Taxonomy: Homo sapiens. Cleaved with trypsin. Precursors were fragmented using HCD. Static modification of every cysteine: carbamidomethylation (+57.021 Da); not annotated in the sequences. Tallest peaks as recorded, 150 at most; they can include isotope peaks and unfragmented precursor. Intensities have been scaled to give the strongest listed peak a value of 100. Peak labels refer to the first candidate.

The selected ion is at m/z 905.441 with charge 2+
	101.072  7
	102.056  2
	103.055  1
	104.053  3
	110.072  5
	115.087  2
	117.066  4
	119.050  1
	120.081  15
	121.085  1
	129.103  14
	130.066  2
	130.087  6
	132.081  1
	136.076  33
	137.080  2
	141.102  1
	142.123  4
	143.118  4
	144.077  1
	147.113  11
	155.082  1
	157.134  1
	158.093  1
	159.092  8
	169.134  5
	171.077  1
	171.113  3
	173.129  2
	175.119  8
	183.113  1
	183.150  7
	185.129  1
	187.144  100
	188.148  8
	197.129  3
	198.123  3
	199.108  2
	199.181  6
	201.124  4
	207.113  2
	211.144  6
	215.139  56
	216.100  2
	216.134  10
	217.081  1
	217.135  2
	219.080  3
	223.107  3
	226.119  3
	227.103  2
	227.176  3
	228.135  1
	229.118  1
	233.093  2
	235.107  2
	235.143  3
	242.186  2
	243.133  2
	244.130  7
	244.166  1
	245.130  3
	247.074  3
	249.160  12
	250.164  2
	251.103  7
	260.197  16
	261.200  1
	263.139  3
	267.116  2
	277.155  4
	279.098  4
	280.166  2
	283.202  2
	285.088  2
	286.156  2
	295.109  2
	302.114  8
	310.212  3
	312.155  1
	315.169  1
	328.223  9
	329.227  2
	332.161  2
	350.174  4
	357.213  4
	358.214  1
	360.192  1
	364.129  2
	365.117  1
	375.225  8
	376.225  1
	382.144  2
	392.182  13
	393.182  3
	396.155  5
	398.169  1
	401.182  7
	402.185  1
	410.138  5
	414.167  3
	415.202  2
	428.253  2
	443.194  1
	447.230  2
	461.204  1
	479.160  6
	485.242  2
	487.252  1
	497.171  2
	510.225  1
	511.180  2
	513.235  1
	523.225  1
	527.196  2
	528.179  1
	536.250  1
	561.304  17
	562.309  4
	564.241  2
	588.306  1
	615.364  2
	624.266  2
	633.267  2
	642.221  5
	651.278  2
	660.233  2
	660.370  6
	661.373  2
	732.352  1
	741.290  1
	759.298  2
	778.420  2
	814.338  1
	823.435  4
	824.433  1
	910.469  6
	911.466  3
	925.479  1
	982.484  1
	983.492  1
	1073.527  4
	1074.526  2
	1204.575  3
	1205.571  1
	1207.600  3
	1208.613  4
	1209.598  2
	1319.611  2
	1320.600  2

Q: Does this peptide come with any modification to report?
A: Nope.

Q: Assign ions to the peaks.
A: 147.11 is y1 | 260.20 is y2 | 375.23 is y3 | 561.30 is y4 | 660.37 is y5 | 823.44 is y6 | 910.47 is y7 | 1073.53 is y8 | 1204.58 is y9 | 1319.61 is y10 | 215.14 is b2 | 328.22 is b3 | 129.10 is y1-H2O | 130.09 is y1-NH3 | 242.19 is y2-H2O | 357.21 is y3-H2O | 447.23 is y7-NH3^2 | 197.13 is b2-H2O | 310.21 is b3-H2O | 588.31 is b5-H2O | 187.14 is a2 | 199.18 is internal IL-CO | 201.12 is internal DI-CO | 219.08 is internal DM-CO | 223.11 is internal YS-CO | 227.18 is internal IL | 229.12 is internal DI | 233.09 is internal YS-H2O | 235.14 is internal YV-CO | 247.07 is internal DM | 249.16 is internal LY-CO | 251.10 is internal YS | 263.14 is internal YV | 267.12 is internal MY-CO | 277.16 is internal LY | 279.10 is internal YD | 286.16 is internal VW | 295.11 is internal MY | 302.11 is internal WD | 332.16 is internal SYV-H2O | 350.17 is internal SYV | 382.14 is internal MYS | 392.18 is internal LYD | 396.16 is internal YSY-H2O | 401.18 is internal VWD | 410.14 is internal YDM | 414.17 is internal YSY | 415.20 is internal WDI | 497.17 is internal DMYS | 513.24 is internal YSYV | 523.23 is internal LYDM | 536.25 is internal SYVW | 104.05 is M immonium | 136.08 is Y immonium | 159.09 is W immonium | 137.08 is Y immonium isotope | 188.15 is a2 isotope | 250.16 is internal LY-CO isotope | 261.20 is y2 isotope | 329.23 is b3 isotope | 358.21 is y3-H2O isotope | 376.23 is y3 isotope | 393.18 is internal LYD isotope | 402.19 is internal VWD isotope | 562.31 is y4 isotope | 661.37 is y5 isotope | 824.43 is y6 isotope | 911.47 is y7 isotope | 1074.53 is y8 isotope | 1205.57 is y9 isotope

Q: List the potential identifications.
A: TILYDMYSYVWDIK (high)

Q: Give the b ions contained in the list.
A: b2 and b3.

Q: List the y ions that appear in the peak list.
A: y1, y2, y3, y4, y5, y6, y7, y8, y9 and y10.

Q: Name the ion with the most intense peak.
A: m/z 187.144 = a2; the first 2 residues (TI), charge 1+, minus CO.